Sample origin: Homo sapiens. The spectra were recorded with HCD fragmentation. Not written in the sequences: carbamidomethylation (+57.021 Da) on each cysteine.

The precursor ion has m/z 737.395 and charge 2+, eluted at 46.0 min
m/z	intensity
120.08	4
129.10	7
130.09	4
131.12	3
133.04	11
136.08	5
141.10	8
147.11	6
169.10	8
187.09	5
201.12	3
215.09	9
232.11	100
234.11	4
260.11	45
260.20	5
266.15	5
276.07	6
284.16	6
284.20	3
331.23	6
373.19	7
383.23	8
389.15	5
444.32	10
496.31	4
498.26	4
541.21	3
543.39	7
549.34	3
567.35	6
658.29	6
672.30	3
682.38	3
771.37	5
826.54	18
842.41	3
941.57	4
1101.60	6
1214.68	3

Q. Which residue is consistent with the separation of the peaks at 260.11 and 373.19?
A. The gap amounts to 113.08; the matching residue is leucine or isoleucine (L/I) at residue mass 113.08.

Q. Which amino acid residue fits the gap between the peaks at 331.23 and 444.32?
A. Peak-to-peak difference 113.09; matches leucine or isoleucine (L/I), residue mass 113.08.

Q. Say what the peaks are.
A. 147.11 is y1, 260.20 is y2, 331.23 is y3, 444.32 is y4, 543.39 is y5, 826.54 is y8, 941.57 is y9, 1101.60 is y10, 1214.68 is y11, 260.11 is b2, 373.19 is b3, 129.10 is y1-H2O, 130.09 is y1-NH3, 133.04 is a1, 232.11 is a2, 266.15 is internal-PSV-H2O, 276.07 is internal-CD, 284.16 is internal-PSV, 284.20 is internal-VLA, 383.23 is internal-PSVV, 389.15 is internal-ICD, 496.31 is internal-PSVVL, 567.35 is internal-PSVVLA

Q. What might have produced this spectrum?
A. {"CVICDPSVVLALK": 0.99}

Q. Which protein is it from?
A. Izumo sperm-egg fusion protein 1 (IZUMO1, Q8IYV9), residues 22 to 34.

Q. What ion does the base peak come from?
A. That peak, m/z 232.11, is a2: the first 2 residues (CV), charge 1+, minus CO.